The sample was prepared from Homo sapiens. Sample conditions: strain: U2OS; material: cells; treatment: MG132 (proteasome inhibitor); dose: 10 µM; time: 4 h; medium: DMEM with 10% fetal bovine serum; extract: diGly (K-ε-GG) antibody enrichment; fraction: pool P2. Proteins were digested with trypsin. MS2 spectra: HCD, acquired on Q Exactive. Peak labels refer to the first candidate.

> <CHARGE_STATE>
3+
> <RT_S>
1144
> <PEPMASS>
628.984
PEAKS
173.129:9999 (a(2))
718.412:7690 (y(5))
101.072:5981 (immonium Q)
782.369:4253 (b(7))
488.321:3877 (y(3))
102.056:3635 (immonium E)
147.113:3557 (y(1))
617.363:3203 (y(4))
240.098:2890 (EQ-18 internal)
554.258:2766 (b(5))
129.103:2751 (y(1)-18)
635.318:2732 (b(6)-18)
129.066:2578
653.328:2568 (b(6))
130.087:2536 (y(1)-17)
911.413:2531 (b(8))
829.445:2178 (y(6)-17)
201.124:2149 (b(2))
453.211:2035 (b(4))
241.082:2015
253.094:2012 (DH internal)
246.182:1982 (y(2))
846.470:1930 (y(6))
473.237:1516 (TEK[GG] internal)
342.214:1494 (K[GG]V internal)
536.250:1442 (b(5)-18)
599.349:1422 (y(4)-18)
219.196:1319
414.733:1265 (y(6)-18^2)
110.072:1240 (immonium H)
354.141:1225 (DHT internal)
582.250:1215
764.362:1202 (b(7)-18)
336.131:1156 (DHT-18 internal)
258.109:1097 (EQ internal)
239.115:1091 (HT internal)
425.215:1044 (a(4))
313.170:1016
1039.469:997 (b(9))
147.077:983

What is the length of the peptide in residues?
Residues: 15.

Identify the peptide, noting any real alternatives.
TVDHTVEEQQTEK[GG]VK
P(correct): 0.99

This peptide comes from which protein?
Arf-GAP with Rho-GAP domain, ANK repeat and PH domain-containing protein 2 (ARAP2, Q8WZ64), residues 186 to 200.